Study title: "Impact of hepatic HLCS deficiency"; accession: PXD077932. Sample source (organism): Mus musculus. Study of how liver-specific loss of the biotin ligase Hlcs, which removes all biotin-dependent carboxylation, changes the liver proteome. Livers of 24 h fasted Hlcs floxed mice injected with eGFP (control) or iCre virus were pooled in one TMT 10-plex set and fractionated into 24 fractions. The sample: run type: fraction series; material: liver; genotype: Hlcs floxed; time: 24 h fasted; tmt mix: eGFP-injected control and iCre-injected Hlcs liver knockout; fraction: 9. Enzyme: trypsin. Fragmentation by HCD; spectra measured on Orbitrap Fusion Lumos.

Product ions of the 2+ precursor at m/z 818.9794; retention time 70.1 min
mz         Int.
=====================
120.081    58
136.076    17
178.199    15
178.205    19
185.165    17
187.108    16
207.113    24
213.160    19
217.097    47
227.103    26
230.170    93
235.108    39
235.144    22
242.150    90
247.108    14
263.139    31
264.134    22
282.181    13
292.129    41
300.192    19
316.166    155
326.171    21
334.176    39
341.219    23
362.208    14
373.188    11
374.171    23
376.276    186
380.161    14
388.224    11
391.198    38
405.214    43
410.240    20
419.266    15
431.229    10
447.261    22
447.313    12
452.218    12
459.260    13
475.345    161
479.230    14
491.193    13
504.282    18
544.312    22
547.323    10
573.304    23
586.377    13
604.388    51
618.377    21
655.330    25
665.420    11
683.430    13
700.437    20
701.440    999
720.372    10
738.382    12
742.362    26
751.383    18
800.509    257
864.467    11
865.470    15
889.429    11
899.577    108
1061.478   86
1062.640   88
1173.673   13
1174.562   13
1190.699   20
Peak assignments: 376.276: y1 +K[+229.1629]; 475.345: y2 +V; 604.388: y3 +E; 701.440: y4 +P; 800.509: y5 +V; 899.577: y6 +V; 1062.640: y7 +Y; 1190.699: y8 +Q; 235.108: b2 +FS; 334.176: b3 +V; 447.261: b4 +L; 738.382: b6 +QY; 586.377: y3-H2O; 683.430: y4-H2O; 1173.673: y8-NH3; 217.097: b2-H2O; 316.166: b3-H2O; 720.372: b6-H2O; 207.113: a2; 419.266: a4; 185.165: VL-CO internal; 187.108: SV internal; 213.160: VL internal; 227.103: PE internal; 235.144: YV-CO internal; 242.150: LQ internal; 263.139: YV internal; 264.134: QY-CO internal; 282.181: SVL-H2O internal; 292.129: QY internal; 300.192: SVL internal; 326.171: VPE internal; 341.219: VLQ internal; 362.208: YVV internal; 391.198: QYV internal; 405.214: LQY internal; 459.260: YVVP internal; 504.282: VLQY internal; 120.081: Imm-F; 136.076: Imm-Y; 230.170: whole tag
Candidate sequences:
1. FSVLQYVVPEVK[+229.1629] | 99%
Matched intensity: 85%; Bond coverage: 10 of 11; Source protein: Eukaryotic translation initiation factor 3 subunit A (Eif3a, P23116); Position in protein: 377-388; Organism: Mus musculus; Neutral mass: 1635.944 Da